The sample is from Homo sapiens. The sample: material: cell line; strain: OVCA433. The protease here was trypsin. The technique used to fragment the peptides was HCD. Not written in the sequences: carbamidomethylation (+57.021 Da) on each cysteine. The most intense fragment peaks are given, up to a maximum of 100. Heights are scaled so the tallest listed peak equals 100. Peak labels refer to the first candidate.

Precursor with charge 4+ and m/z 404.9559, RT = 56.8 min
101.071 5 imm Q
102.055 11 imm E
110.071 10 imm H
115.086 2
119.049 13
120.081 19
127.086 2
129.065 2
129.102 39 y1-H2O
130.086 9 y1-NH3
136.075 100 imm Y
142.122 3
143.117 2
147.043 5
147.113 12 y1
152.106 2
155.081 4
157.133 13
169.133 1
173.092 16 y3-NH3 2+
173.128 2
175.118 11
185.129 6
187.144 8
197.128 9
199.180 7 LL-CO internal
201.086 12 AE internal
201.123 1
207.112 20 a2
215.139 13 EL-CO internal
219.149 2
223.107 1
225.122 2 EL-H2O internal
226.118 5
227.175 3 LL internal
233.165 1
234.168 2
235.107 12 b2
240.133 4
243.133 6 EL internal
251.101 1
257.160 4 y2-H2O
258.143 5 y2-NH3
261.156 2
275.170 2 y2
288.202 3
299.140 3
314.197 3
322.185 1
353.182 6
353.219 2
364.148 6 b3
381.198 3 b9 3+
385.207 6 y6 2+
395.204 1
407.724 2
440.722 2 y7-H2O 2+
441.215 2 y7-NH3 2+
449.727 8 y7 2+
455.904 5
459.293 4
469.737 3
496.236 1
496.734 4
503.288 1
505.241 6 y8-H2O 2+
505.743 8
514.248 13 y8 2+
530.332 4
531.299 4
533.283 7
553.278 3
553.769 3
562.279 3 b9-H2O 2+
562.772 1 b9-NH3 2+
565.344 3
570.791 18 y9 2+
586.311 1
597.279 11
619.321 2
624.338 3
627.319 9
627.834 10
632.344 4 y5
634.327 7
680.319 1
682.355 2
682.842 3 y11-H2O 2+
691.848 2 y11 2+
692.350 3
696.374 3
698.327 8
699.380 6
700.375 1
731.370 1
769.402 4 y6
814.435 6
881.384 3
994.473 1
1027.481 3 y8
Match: YAELLEEHRNSQK
Chance of being right: 99%
PTMs: none; Molecular formula: C69H109N21O24; Error: -0.6 ppm; Share of listed intensity explained: 58%; Backbone bonds with an ion: 10 of 12; Precursor neutral mass: 1615.794 Da